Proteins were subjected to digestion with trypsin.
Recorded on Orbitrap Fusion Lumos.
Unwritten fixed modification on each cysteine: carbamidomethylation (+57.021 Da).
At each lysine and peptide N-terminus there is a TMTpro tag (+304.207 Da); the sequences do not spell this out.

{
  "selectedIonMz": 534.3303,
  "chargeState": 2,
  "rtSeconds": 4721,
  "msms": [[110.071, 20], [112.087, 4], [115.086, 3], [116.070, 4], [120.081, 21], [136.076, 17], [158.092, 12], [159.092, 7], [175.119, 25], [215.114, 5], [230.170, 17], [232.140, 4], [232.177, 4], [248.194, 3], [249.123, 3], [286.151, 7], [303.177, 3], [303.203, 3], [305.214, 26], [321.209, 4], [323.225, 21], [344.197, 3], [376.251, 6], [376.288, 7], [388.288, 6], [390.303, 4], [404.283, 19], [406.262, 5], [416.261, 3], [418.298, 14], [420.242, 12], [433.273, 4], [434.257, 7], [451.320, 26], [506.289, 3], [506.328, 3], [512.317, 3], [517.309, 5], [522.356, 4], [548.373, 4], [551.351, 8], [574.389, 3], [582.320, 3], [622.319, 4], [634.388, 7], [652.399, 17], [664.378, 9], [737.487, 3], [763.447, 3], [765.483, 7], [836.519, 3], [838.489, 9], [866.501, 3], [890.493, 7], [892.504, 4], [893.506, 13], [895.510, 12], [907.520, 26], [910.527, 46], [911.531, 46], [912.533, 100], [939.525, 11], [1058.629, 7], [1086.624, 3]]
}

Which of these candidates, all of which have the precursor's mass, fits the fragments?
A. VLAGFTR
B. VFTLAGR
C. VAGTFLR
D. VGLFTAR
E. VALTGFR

Option B, VFTLAGR.

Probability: 0.99
Interpreted peaks: cleaved tag = 305.214, y(1) = 175.119, immonium F = 120.081, b(1) = 404.283, b(3) = 652.399, y(1)-NH3 = 158.092, y(6) = 664.378, b(2) = 551.351, a(1) = 376.288, b(4) = 765.483, b(3)-H2O = 634.388, y(3)-NH3 = 286.151, y(2)-NH3 = 215.114, y(5) = 517.309, immonium R-NH3 = 112.087, y(2) = 232.140, y(3) = 303.177, y(4) = 416.261, b(5) = 836.519, a(4) = 737.487